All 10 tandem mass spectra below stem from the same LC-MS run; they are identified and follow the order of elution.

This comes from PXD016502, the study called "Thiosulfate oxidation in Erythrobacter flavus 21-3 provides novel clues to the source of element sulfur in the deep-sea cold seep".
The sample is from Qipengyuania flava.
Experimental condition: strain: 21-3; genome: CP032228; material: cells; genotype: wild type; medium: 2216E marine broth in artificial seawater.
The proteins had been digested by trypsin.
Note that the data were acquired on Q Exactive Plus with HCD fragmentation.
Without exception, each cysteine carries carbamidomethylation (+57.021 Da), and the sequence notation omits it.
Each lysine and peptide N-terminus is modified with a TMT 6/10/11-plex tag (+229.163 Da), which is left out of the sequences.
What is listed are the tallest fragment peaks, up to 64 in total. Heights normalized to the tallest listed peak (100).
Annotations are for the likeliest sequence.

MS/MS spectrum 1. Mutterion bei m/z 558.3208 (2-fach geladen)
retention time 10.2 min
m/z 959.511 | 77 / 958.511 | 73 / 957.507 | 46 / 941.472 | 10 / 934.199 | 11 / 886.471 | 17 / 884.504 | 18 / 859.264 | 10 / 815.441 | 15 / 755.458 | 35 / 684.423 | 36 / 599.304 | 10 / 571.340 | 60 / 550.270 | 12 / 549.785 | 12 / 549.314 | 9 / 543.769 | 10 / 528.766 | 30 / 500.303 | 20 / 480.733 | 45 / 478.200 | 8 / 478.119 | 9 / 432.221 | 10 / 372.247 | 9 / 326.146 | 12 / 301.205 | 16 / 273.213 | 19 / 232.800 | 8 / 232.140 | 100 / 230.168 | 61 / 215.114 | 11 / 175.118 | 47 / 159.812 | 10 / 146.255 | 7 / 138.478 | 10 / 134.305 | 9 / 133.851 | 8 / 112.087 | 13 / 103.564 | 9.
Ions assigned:
y1+	175.118
y2+	232.140
y4+	432.221
y8+	815.441
b1+	301.205
b2+	372.247
b3+	500.303
b4+	571.340
b5+	684.423
b6+	755.458
b7+	884.504
y2-NH3+	215.114
a1+	273.213
precursor-H2O++	549.314
immonium R-NH3	112.087
intact tag	230.168
Assignment: AAQAIAEGR, firm
Intensity explained: 51% | Observed mass: 1114.627 Da

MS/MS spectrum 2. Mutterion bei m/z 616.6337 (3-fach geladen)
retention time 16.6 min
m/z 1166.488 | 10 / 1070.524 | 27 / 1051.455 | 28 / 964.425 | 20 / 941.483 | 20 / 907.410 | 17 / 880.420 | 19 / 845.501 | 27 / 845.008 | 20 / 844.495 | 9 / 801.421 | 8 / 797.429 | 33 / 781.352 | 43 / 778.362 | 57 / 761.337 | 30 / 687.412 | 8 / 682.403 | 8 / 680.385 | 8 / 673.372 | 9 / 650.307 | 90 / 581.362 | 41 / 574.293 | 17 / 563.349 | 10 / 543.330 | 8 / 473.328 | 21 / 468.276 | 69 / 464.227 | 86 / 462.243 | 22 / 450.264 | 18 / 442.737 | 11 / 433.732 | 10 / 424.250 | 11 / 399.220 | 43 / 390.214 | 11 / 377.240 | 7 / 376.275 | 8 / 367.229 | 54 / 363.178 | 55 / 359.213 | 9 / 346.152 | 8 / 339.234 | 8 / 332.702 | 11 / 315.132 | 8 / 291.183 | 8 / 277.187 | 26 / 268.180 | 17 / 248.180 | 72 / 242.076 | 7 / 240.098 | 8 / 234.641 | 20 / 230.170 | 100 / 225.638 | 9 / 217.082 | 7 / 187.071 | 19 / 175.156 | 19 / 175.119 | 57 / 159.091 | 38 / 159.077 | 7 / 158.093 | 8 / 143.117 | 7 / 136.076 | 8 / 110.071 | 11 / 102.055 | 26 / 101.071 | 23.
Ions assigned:
y1+	175.119
y3+	363.178
y4+	464.227
y5+	650.307
y6+	778.362
y7+	907.410
y8+	964.425
y9+	1051.455
y10+	1166.488
b1+	367.229
b2+	468.276
b2++	234.641
b3+	581.362
b3++	291.183
b4+	682.403
b5+	797.429
b5++	399.220
b6++	442.737
b7+	941.483
b8+	1070.524
y1-NH3+	158.093
y3-NH3+	346.152
y6-NH3+	761.337
b2-H2O+	450.264
b2-H2O++	225.638
b3-H2O+	563.349
b4-H2O++	332.702
b5-H2O++	390.214
b6-H2O++	433.732
b7-H2O++	462.243
a1+	339.234
internal TG	159.077
internal GE	187.071
internal TD	217.082
internal GEQ	315.132
immonium Q	101.071
immonium E	102.055
immonium H	110.071
immonium W	159.091
intact tag	230.170
Assignment: HTLTDSGEQWTGMR, firm
Intensity explained: 74% | Observed mass: 1846.879 Da
Probably mixed in: SYGEDVPAQVGEVNR (3+), giving y5+ 574.293, b5+ 781.352, y7+ 801.421, b6+ 880.420

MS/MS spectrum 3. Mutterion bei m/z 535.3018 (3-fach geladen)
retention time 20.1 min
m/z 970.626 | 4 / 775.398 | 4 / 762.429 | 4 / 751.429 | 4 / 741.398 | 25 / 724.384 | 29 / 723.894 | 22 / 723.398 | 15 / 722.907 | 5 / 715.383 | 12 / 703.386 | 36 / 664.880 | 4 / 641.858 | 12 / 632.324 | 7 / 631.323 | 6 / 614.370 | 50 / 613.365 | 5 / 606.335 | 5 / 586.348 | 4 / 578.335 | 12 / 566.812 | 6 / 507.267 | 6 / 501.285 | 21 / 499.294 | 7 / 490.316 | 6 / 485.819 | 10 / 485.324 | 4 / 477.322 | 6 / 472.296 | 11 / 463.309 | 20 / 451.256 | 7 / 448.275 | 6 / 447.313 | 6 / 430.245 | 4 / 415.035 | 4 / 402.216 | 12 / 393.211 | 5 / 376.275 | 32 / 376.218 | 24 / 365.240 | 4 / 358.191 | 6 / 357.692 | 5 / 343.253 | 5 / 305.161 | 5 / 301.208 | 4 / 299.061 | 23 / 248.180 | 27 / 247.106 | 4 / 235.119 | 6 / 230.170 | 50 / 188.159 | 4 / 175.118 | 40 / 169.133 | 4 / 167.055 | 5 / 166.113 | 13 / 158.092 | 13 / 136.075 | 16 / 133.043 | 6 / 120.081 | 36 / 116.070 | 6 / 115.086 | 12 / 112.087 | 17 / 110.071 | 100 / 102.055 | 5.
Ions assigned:
y1+	175.118
y4+	507.267
y5+	606.335
y6+	703.386
y7++	430.245
y9++	566.812
y10++	631.323
b1+	343.253
b2+	472.296
b3+	632.324
b5++	451.256
b9++	641.858
b10++	715.383
y1-NH3+	158.092
y2-NH3+	305.161
immonium E	102.055
immonium R-NH3	112.087
immonium F	120.081
immonium C(cam)	133.043
intact tag	230.170
Assignment: LECLRPVGQFR, firm
Intensity explained: 33% | From protein: Class I SAM-dependent RNA methyltransferase (D0Y83_11660, A0A5P6NCZ8) | Observed mass: 1602.884 Da

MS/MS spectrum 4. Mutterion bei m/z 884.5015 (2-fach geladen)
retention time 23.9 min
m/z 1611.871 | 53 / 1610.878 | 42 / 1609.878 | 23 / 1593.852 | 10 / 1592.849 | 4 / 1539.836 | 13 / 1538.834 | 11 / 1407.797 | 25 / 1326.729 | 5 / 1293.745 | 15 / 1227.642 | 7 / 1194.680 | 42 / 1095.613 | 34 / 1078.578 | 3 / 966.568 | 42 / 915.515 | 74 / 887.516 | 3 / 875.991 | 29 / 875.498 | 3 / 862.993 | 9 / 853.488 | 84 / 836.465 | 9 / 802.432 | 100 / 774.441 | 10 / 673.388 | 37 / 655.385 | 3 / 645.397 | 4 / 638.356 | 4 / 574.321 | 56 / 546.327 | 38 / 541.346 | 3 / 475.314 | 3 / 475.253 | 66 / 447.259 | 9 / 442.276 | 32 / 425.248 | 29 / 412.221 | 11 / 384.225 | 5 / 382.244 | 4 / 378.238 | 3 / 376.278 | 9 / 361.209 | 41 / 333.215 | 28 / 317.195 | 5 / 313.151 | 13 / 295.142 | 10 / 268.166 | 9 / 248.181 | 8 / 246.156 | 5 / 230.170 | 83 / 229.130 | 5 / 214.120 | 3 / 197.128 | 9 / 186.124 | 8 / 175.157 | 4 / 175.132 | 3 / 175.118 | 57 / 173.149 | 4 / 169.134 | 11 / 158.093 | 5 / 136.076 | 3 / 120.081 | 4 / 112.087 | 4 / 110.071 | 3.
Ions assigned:
y1+	175.118
y2+	246.156
y4+	442.276
y5+	541.346
y6+	655.385
y8+	853.488
y9+	966.568
y10+	1095.613
y11+	1194.680
y12+	1293.745
y13+	1407.797
b1+	361.209
b2+	475.253
b3+	574.321
b4+	673.388
b5+	802.432
b6+	915.515
b10+	1326.729
y1-NH3+	158.093
y2-NH3+	229.130
y4-NH3+	425.248
y6-NH3+	638.356
y8-NH3+	836.465
y10-NH3+	1078.578
a1+	333.215
a2+	447.259
a3+	546.327
a4+	645.397
a5+	774.441
a6+	887.516
precursor-H2O++	875.498
precursor-NH3++	875.991
internal VP-CO	169.134
internal NV-CO	186.124
internal VP	197.128
internal NV	214.120
internal PVA	268.166
internal PTN-H2O	295.142
internal PTN	313.151
internal PTNV	412.221
immonium R-NH3	112.087
intact tag	230.170
Assignment: MNVVEIPTNVPVAR, firm
Intensity explained: 82% | From protein: Protein translocase subunit SecA (secA, A0A5P6NC11) | Observed mass: 1766.988 Da

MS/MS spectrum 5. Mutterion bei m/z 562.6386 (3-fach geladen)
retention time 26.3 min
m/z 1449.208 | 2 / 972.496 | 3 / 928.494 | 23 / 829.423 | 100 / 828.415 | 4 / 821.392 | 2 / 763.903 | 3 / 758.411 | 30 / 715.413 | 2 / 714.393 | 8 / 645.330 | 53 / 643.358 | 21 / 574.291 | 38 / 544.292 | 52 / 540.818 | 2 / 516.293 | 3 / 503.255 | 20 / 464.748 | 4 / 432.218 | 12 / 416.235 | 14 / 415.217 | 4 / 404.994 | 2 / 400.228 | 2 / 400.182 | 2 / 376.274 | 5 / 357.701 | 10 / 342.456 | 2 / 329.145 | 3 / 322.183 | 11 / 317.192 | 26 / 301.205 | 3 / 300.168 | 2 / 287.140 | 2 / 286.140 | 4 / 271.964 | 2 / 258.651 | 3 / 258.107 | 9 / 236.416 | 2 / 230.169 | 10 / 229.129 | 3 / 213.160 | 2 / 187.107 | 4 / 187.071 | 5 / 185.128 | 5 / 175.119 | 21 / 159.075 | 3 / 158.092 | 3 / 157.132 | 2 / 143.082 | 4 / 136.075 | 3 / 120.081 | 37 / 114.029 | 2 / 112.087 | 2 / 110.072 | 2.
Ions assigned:
y1+	175.119
y3+	317.192
y4+	432.218
y5+	503.255
y6+	574.291
y7+	645.330
y8+	758.411
y10+	972.496
b1+	301.205
b2+	416.235
b3+	544.292
b4+	643.358
b5+	714.393
b6+	829.423
b7+	928.494
y1-NH3+	158.092
y2-NH3+	229.129
y3-NH3+	300.168
a3+	516.293
internal AA	143.082
internal LA-CO	157.132
internal AD-CO	159.075
internal LA	185.128
internal AD	187.071
internal VL	213.160
internal AAD	258.107
internal VAD	286.140
internal AAAD	329.145
immonium R-NH3	112.087
intact tag	230.169
Assignment: ADQVADVLAAADAAR, firm
Intensity explained: 81% | Observed mass: 1684.894 Da

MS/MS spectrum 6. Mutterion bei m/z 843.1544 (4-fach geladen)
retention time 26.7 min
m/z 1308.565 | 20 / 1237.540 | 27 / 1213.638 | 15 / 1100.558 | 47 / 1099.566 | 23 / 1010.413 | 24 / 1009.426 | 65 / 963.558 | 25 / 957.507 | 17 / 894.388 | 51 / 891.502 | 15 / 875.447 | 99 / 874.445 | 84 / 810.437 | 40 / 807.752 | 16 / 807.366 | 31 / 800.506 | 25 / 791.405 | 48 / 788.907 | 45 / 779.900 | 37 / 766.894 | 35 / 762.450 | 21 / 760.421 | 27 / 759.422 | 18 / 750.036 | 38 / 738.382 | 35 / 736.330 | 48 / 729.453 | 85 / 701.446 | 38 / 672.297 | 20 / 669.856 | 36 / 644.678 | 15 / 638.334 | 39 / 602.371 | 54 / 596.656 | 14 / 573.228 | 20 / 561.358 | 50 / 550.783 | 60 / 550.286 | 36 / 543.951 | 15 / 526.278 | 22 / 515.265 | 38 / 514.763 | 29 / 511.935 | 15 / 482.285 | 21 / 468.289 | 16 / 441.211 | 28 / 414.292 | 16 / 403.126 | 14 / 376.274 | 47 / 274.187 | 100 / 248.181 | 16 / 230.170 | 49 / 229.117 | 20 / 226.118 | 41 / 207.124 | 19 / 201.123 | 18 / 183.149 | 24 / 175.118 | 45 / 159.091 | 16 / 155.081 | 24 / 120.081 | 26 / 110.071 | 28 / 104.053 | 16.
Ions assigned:
y1+	175.118
y2+	274.187
y6+	736.330
y7+	807.366
y8+	894.388
y9+	1009.426
y11+	1237.540
y12+	1308.565
b2+	414.292
b3+	561.358
b5+	729.453
b7+	963.558
b7++	482.285
b10++	669.856
b11++	738.382
b12++	788.907
b12+++	526.278
b19+++	750.036
b12-H2O++	779.900
internal DL-CO	201.123
internal DL	229.117
immonium M	104.053
immonium H	110.071
immonium F	120.081
intact tag	230.170
Assignment: ALFPAPHPYDHTPIGSMADLDSASMEDVR, firm
Intensity explained: 44% | Observed mass: 3368.588 Da

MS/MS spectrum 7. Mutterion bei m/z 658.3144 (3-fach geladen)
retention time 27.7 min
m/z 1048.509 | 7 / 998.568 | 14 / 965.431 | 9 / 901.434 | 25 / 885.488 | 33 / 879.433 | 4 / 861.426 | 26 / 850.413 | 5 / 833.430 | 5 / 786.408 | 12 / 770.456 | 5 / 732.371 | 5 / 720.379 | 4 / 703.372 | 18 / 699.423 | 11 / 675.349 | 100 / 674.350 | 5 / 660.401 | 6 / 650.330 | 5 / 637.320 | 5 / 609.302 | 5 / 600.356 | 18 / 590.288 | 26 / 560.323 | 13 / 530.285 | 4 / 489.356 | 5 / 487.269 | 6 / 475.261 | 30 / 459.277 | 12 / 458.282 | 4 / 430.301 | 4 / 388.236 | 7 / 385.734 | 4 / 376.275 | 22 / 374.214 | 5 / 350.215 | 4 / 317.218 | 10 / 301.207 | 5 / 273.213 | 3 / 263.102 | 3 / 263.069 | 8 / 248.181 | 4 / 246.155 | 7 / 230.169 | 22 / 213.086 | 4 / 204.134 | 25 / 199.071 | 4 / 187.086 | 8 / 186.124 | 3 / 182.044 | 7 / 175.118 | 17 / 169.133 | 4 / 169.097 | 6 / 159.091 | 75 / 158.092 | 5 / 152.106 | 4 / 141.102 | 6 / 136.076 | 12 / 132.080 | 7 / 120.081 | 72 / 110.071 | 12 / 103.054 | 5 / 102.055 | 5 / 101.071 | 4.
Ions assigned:
y1+	175.118
y2+	246.155
y3+	374.214
y4+	475.261
y5+	590.288
y6+	703.372
y7+	850.413
y8+	965.431
b1+	301.207
b2+	388.236
b3+	459.277
b4+	560.323
b5+	675.349
b6+	861.426
y1-NH3+	158.092
y7-CH4SO+	786.408
y8-CH4SO+	901.434
y9-CH4SO+	1048.509
a1+	273.213
a6+	833.430
internal DM(ox)	263.069
internal FD	263.102
immonium Q	101.071
immonium F	120.081
immonium W	159.091
intact tag	230.169
Assignment: ASATDWFDM(ox)LDTQAR, firm
Intensity explained: 63% | Observed mass: 1971.921 Da

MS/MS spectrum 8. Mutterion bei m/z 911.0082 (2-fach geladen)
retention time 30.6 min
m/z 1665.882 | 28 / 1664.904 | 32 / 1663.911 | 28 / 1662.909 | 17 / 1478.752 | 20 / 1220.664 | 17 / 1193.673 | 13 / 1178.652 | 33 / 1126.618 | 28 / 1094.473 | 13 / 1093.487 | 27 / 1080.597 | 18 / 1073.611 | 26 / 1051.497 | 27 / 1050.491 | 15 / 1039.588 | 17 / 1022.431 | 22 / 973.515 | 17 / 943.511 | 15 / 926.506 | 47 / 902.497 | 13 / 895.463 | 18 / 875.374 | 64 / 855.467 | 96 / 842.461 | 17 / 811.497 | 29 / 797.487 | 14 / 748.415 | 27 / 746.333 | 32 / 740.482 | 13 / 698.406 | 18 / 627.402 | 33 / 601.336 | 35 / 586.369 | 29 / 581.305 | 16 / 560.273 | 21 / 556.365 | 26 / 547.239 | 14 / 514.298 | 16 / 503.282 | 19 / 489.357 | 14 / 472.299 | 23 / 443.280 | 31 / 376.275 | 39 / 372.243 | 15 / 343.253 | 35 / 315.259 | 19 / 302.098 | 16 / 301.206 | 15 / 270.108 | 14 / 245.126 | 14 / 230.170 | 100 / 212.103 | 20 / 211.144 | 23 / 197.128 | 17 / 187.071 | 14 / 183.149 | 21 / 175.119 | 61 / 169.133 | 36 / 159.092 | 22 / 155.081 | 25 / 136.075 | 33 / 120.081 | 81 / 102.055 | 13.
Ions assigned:
y1+	175.119
y9+	1073.611
y10+	1220.664
y12+	1478.752
b1+	343.253
b2+	472.299
b3+	601.336
b4+	748.415
b6+	973.515
y2-NH3+	245.126
a1+	315.259
precursor-NH3++	902.497
immonium E	102.055
immonium F	120.081
intact tag	230.170
Assignment: LEEFPQVQLVFSR, firm
Intensity explained: 29% | From protein: CusA/CzcA family heavy metal efflux RND transporter (D0Y83_08875, A0A222EW50) | Observed mass: 1820.002 Da

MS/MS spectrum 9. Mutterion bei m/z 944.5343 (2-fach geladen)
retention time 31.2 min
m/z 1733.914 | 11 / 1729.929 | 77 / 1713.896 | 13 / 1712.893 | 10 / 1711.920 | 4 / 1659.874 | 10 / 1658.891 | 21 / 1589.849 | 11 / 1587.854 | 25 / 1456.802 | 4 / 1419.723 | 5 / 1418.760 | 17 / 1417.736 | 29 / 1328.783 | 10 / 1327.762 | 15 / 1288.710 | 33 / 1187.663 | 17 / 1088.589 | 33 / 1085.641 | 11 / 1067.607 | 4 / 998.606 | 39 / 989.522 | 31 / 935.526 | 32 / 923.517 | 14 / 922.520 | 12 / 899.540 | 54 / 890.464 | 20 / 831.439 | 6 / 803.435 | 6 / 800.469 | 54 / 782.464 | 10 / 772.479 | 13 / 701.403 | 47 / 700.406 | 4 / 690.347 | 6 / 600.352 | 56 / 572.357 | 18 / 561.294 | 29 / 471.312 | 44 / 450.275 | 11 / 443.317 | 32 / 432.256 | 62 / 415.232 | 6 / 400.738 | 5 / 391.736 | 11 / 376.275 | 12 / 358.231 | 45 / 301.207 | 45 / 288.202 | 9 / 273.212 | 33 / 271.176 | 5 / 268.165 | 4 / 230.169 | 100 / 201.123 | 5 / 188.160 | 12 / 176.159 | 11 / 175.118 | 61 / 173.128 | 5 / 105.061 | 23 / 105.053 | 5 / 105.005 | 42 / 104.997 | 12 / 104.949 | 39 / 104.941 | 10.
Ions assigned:
y1+	175.118
y2+	288.202
y4+	432.256
y5+	561.294
y6+	690.347
y7+	803.435
y8+	890.464
y9+	989.522
y10+	1088.589
y11+	1187.663
y12+	1288.710
y13+	1417.736
y15+	1587.854
b1+	301.207
b2+	358.231
b3+	471.312
b4+	600.352
b5+	701.403
b6+	800.469
b7+	899.540
b8+	998.606
b9+	1085.641
b11+	1327.762
b12+	1456.802
y2-NH3+	271.176
y4-NH3+	415.232
b6-H2O+	782.464
a1+	273.212
a3+	443.317
a4+	572.357
a6+	772.479
precursor-H2O++	935.526
internal TV-CO	173.128
internal TV	201.123
intact tag	230.169
Assignment: AGIETVVVSLEEGSIR, firm
Intensity explained: 71% | Observed mass: 1887.054 Da

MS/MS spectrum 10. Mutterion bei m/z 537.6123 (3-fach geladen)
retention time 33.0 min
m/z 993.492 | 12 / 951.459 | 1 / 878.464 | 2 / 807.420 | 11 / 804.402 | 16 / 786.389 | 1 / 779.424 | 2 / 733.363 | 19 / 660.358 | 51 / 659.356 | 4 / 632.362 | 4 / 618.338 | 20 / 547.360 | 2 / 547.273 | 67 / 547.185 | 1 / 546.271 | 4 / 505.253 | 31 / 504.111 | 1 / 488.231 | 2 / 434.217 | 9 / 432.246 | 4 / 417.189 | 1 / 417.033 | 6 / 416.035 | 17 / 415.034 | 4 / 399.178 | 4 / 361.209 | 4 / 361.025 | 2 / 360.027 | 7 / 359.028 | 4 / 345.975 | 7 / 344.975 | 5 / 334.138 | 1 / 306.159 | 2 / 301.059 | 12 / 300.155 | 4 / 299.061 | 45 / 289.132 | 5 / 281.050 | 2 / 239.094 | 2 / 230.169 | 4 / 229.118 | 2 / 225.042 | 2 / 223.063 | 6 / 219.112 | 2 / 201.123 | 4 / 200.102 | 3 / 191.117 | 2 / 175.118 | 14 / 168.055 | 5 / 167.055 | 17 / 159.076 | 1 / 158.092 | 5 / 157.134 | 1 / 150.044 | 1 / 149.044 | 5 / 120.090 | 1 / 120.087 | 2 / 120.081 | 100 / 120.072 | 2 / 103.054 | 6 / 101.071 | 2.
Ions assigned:
y1+	175.118
y2+	306.159
y3+	434.217
y4+	505.253
y5+	618.338
y6+	733.363
y7+	804.402
b1+	361.209
b2+	432.246
b3+	547.273
b4+	660.358
b5+	807.420
b6+	878.464
b7+	993.492
y1-NH3+	158.092
y2-NH3+	289.132
y3-NH3+	417.189
y4-NH3+	488.231
y7-H2O+	786.389
a4+	632.362
internal FA-CO	191.117
internal AQ	200.102
internal DL-CO	201.123
internal FA	219.112
internal DL	229.118
internal ADL	300.155
internal FAD	334.138
immonium Q	101.071
immonium F	120.081
intact tag	230.169
Assignment: MADLFADLAQMR, firm
Intensity explained: 69% | Observed mass: 1609.815 Da